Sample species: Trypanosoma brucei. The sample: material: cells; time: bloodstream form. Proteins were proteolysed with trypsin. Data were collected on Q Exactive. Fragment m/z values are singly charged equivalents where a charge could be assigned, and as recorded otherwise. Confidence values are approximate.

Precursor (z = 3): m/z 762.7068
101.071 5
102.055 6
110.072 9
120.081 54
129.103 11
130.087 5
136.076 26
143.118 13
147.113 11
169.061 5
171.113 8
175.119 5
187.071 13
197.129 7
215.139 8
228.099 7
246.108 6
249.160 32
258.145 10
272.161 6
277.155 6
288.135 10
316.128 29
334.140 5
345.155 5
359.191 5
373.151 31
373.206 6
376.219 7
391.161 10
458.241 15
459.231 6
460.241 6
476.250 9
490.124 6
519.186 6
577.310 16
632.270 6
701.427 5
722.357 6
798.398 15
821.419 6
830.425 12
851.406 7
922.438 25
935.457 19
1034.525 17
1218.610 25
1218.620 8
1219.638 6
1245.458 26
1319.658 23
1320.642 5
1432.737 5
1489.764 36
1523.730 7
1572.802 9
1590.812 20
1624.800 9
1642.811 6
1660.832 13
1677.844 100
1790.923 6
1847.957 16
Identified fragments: y1 147.113, y3 376.219, y7 798.398, y8 935.457, y9 1034.525, b2 187.071, b3 334.140, b4 391.161, y1-H2O 129.103, y1-NH3 130.087, y2-NH3 258.145, y3-NH3 359.191, y8-H2O++ 459.231, y11-H2O 1218.610, b2-H2O 169.061, b3-H2O 316.128, b4-H2O 373.151, a1 102.055, internal-GI-CO 143.118, internal-GI 171.113, internal-STG-H2O 228.099, internal-STG 246.108, internal-TGL 272.161, Q immonium 101.071, H immonium 110.072, F immonium 120.081, Y immonium 136.076
Assignment: EGFGISTGLM[Carbamidomethyl]TTVHSYTATQK
Certainty: 35%
Precursor neutral mass: 2285.099 Da